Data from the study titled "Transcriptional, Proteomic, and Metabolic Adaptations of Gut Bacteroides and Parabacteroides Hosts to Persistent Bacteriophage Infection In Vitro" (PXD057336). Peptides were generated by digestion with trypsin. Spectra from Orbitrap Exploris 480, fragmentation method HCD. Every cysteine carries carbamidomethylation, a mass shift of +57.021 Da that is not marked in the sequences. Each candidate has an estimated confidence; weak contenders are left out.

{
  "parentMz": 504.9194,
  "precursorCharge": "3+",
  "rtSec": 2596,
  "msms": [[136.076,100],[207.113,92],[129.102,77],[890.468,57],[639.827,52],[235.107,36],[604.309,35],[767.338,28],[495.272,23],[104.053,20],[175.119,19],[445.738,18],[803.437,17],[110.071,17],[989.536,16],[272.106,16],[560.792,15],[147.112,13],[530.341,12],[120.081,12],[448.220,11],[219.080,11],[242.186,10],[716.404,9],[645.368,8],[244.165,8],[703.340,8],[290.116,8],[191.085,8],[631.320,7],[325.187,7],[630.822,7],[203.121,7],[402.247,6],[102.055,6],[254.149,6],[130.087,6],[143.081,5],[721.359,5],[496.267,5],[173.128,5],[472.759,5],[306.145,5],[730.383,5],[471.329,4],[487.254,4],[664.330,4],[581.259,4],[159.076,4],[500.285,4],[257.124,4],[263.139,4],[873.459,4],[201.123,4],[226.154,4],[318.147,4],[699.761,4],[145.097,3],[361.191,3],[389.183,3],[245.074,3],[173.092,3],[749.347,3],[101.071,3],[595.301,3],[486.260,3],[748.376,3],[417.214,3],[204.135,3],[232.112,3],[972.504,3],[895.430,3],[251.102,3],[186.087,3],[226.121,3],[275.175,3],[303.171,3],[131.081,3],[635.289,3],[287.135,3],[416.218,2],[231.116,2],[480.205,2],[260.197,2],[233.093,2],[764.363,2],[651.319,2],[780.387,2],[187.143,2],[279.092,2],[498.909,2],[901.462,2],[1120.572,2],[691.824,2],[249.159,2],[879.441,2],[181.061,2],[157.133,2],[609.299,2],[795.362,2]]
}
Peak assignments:
| m/z | ion |
|---|---|
| 175.119 | y1 +R |
| 402.247 | y4 +GAV |
| 530.341 | y5 +K |
| 645.368 | y6 +D |
| 716.404 | y7 +A |
| 803.437 | y8 +S |
| 890.468 | y9 +S |
| 445.738 | y9(2+) |
| 989.536 | y10 +V |
| 495.272 | y10(2+) |
| 1120.572 | y11 +M |
| 560.792 | y11(2+) |
| 604.309 | y12(2+) +S |
| 639.827 | y13(2+) +A |
| 721.359 | y14(2+) +Y |
| 235.107 | b2 +AY |
| 306.145 | b3 +A |
| 972.504 | y10-NH3 |
| 595.301 | y12-H2O(2+) |
| 630.822 | y13-H2O(2+) |
| 207.113 | a2 |
| 131.081 | int(AS-CO) |
| 159.076 | int(AS) |
| 191.085 | int(SM-CO) |
| 203.121 | int(MV-CO) |
| 219.080 | int(SM) |
| 231.116 | int(MV) |
| 272.106 | int(ASM-H2O) |
| 290.116 | int(ASM) |
| 318.147 | int(SMV) |
| 389.183 | int(ASMV) |
| 104.053 | immonium M |
| 136.076 | immonium Y |
| 631.320 | y13-H2O(2+)+i |
Peptide: AYASMVSSADKGAVR [99%]
Molecular formula: C63H105N19O22S
Calculated mass: 1511.7402 Da
Mass error: -2.5 ppm
Share of listed intensity explained: 63%
Cleavages seen: 12 of 14
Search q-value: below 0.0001
Order not shown by the fragments: G12-V14